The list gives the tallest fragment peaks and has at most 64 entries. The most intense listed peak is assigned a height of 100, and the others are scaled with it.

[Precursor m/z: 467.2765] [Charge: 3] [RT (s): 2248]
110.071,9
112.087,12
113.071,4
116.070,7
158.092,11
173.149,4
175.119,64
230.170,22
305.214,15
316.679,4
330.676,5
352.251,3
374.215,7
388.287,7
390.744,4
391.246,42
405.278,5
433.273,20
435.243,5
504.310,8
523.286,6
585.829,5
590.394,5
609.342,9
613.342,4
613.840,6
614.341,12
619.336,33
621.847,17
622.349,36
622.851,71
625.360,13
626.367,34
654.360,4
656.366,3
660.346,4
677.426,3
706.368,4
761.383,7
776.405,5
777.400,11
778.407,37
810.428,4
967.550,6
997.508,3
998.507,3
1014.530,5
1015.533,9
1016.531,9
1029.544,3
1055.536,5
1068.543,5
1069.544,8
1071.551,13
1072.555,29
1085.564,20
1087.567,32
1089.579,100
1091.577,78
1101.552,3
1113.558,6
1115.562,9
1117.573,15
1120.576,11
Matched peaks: 112.09 = imm(R-17), 158.09 = y1-17, 175.12 = y1, 305.21 = whole tag, 391.25 = y4^2+, 405.28 = a1, 433.27 = b1, 504.31 = b2, 590.39 = y2-17, 619.34 = b3, 677.43 = y3-17, 706.37 = b4, 967.55 = y6
Interpretation: [+304.2071]-QADSSK[+304.2071]R, probability 99%
Molecular formula: C46[13C]14H104N14[15N]4O19; Theoretical neutral mass: 1398.8076 Da; Bond coverage: 5 of 6; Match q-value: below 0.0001; Organism: Homo sapiens; Stretches of unproven order: S5-K6

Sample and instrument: Source species: Homo sapiens. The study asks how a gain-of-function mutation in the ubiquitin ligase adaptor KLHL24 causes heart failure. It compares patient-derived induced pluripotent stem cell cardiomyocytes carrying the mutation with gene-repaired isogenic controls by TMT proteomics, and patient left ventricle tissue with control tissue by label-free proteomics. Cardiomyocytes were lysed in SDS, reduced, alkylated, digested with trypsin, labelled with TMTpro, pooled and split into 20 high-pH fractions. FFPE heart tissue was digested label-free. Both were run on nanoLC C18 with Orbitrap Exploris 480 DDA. Digestion of the proteins employed trypsin. These are HCD spectra acquired on Orbitrap Exploris 480.